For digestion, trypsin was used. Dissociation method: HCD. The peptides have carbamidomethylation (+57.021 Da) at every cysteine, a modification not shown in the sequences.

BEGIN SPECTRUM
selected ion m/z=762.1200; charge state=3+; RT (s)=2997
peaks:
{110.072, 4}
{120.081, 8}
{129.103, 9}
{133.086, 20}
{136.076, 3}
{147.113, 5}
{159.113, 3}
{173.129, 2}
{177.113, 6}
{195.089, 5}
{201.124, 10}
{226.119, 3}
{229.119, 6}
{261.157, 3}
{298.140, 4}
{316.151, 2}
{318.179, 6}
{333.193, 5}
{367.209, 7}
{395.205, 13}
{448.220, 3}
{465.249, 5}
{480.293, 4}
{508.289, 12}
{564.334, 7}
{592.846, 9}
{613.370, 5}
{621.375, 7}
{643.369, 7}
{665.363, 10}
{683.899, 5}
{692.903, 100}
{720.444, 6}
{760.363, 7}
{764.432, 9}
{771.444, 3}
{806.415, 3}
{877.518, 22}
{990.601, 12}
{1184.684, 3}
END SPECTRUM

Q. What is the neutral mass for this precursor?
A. Using (m/z − 1.00728) × 3, the mass is 2283.338 Da.

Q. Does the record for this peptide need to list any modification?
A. None.

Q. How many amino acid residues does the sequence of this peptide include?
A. The peptide is 22 residues long.

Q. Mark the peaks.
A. {"y1 +K": 147.113, "y2 +N": 261.157, "y3 +G": 318.179, "y4 +F": 465.249, "y6 +SL": 665.363, "y7 +V": 764.432, "y8 +L": 877.518, "y9 +I": 990.601, "y10(2+) +H": 564.334, "y11 +G": 1184.684, "y11(2+)": 592.846, "y12(2+) +T": 643.369, "y13(2+) +V": 692.903, "y1-H2O": 129.103, "y4-NH3": 448.220, "y13-H2O(2+)": 683.899, "a2": 159.113, "internal VT-CO": 173.129, "internal GH": 195.089, "internal VT": 201.124, "internal VTGH": 395.205, "imm(H)": 110.072, "imm(F)": 120.081}

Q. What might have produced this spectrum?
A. VSVTLSGKKVTGHILVSLFGNK 0.99

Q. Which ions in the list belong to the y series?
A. y1, y2, y3, y4, y6, y7, y8, y9, y10, y11, y12 and y13.

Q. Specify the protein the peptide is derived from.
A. Pancreatic triacylglycerol lipase (PNLIP, P16233), residues 359 to 380.

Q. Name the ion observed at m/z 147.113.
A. m/z 147.113 corresponds to y1, i.e. the last residue (K), charge 1+.